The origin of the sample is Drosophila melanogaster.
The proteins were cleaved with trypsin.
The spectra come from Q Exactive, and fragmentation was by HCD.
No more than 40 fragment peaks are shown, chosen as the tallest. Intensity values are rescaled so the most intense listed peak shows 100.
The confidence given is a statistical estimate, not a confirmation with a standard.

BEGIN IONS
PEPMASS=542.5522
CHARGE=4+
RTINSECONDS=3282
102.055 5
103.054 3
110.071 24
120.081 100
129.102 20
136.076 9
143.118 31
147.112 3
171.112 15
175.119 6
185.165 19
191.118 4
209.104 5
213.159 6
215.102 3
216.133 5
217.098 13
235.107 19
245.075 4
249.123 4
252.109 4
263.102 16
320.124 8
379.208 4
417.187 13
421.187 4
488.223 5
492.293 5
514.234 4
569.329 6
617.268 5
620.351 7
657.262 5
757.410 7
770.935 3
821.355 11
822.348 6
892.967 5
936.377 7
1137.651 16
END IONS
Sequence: AVLVDESTSKPLAVHQAFVR [0.90]
Calculated mass: 2166.1797 Da
Share of listed intensity explained: 61%
Bonds covered: 8 of 19
Observed mass: 2166.180 Da
Order taken from the database: A1-V2, L3-V4, D5-E6, S7-K10, P11-V14, A17-V19
Annotation: 102.055 -> imm E, 110.071 -> imm H, 120.081 -> imm F, 143.118 -> a2, 171.112 -> b2, 175.119 -> y1, 185.165 -> VL-CO internal, 213.159 -> VL internal, 215.102 -> VD internal, 216.133 -> SK internal, 245.075 -> DE internal, 379.208 -> y6²⁺, 492.293 -> y4, 569.329 -> y10²⁺, 620.351 -> y5, 757.410 -> y6, 770.935 -> y14²⁺, 892.967 -> y16²⁺, 1137.651 -> y10